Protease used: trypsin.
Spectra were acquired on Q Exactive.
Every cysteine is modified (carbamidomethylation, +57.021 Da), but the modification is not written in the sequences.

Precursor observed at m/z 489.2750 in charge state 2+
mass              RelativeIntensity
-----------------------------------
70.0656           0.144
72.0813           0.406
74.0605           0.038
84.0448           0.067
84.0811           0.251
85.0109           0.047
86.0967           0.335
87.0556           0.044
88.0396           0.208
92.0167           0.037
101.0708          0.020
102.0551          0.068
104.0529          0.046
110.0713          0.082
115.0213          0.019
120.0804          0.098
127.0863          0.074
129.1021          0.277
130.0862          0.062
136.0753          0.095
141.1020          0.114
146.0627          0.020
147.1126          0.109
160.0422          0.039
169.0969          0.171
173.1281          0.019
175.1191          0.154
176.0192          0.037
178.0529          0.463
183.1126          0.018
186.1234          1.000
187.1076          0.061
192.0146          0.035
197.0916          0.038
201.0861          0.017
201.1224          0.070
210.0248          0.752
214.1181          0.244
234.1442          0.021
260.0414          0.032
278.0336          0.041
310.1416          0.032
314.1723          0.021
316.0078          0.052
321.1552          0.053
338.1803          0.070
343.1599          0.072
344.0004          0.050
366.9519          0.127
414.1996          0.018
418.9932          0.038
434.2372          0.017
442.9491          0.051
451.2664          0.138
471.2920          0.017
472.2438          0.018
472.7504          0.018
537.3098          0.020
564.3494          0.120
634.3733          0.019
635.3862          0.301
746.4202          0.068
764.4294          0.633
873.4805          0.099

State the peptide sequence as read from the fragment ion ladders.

The precursor ion (m/z 489.2750, charge 2+) has a neutral mass of 976.535 Da.

y series, read from the C-terminus, starting from water plus a proton (19.018):
y1 175.1191: +156.1013 = R
y2 338.1803: +163.0612 = Y
y3 451.2664: +113.0861 = L/I
y4 564.3494: +113.0830 = L/I
y5 635.3862: +71.0368 = A
y6 764.4294: +129.0432 = E
Spacing between the final y ion and MH+: 213.11 = possibly G + R, or N + V

b series, reading in from the N-terminus, initial value a proton (1.007):
b2 214.1181: +213.1108 = possibly G + R, or N + V
b3 343.1599: +129.0418 = E
b4 414.1996: +71.0397 = A

Reading, N- to C-terminus: (213.1108 Da)EALLYR (unresolved stretches are given as masses). Leu and Ile weigh the same, so both are written L.

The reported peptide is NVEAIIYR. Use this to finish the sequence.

Gap 213.1108 -> NV (213.111)
Calculated mass 976.534 Da; observed 976.535 Da.

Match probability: 0.99
Explained peaks:
immonium V 72.0813
immonium E-H2O 84.0448
immonium L/I 86.0967
a1+ 87.0556
immonium E 102.0551
immonium Y 136.0753
y1+ 175.1191
a2+ 186.1234
b2-NH3+ 197.0916
int EA 201.0861
b2+ 214.1181
int EAI 314.1723
y2-NH3+ 321.1552
y2+ 338.1803
b3+ 343.1599
b4+ 414.1996
y3-NH3+ 434.2372
y3+ 451.2664
y4+ 564.3494
y5+ 635.3862
y6-H2O+ 746.4202
y6+ 764.4294